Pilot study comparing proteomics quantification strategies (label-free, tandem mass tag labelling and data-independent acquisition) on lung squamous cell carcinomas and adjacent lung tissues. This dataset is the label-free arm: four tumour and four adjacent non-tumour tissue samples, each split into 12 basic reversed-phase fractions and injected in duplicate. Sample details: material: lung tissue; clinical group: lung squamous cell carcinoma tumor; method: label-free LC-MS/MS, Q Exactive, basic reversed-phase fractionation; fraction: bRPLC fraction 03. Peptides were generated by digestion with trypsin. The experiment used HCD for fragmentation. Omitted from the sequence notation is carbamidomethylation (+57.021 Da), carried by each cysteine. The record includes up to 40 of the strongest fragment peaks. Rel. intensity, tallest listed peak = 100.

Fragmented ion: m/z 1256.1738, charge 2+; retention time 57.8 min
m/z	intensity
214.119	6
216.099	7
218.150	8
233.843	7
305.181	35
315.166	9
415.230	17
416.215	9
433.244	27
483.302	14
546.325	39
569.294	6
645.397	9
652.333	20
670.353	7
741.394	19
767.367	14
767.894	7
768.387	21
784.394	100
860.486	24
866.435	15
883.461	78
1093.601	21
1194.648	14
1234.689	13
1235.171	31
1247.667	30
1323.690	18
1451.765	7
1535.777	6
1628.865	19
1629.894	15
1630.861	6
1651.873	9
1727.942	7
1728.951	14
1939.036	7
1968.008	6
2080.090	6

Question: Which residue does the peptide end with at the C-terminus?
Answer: Lysine (K)

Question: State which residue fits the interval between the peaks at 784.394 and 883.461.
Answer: Between the peaks lies a gap of 99.067, matching valine (V), for which the residue mass is 99.068.

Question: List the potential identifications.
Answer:
#1 [+43.0058]-VALRGEDVPLTEQTVSQVLQSAK (prob. 0.99)

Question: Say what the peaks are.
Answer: 214.119: b2 | 216.099: internal SQ | 218.150: y2 | 305.181: y3 | 315.166: internal VSQ | 415.230: y4-18 | 416.215: y4-17 | 433.244: y4 | 483.302: b4 | 546.325: y5 | 569.294: internal PLTEQ | 645.397: y6 | 652.333: b6-17 | 767.367: b7-17 | 767.894: b14-18^2 | 768.387: b14-17^2 | 784.394: b7 | 860.486: y8 | 866.435: b8-17 | 883.461: b8 | 1093.601: b10 | 1194.648: b11 | 1247.667: precursor-17^2 | 1323.690: b12 | 1451.765: b13 | 1535.777: b14-17 | 1628.865: y15 | 1651.873: b15 | 1727.942: y16 | 1728.951: y16 iso1

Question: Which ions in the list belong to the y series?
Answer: y2, y3, y4, y5, y6, y8, y15 and y16.

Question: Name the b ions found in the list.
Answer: b2, b4, b7, b8, b10, b11, b12, b13 and b15.